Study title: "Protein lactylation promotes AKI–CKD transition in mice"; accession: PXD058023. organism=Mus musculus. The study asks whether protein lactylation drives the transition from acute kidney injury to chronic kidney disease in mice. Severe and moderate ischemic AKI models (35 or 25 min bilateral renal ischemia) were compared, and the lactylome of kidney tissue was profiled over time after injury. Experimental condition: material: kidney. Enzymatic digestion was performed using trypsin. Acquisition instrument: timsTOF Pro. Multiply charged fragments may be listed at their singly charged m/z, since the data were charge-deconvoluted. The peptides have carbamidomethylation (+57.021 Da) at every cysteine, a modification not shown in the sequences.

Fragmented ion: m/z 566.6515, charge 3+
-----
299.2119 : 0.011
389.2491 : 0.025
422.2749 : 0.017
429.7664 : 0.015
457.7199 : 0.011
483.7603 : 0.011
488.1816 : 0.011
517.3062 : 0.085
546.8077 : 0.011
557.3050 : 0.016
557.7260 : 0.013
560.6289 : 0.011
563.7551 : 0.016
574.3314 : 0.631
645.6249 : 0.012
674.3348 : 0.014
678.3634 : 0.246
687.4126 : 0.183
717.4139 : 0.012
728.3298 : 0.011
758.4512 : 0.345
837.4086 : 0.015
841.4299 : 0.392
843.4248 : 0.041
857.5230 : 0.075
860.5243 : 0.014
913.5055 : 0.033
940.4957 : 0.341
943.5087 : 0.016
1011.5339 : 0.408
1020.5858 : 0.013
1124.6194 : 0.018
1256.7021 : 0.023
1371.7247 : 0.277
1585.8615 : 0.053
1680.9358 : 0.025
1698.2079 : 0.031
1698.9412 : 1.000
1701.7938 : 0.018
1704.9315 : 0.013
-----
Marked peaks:
389.25,y2
517.31,y3
557.31,y4-NH3
574.33,y4
678.36,b5
687.41,y5
758.45,y6
841.43,b6
857.52,y7
940.50,b7
1011.53,b8
1020.59,y8
1124.62,b9
Rank 1: KLYCIYVAIGQK(+86.04)R
Assignment confidence: 90%
PTMs: hydroxyisobutyrylation on K12
Chemical formula: C78H128N20O20S
Monoisotopic mass: 1696.9334 Da
Precursor mass error: -0.5 ppm
Matched intensity: 62%
Cleavages seen: 7 of 12
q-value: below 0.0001
Protein: ATP synthase F(1) complex subunit alpha, mitochondrial (Atp5f1a, Q03265)
Location: 241-253
Measured neutral mass: 1696.933 Da
Stretches of unproven order: K1-I5, K12-R13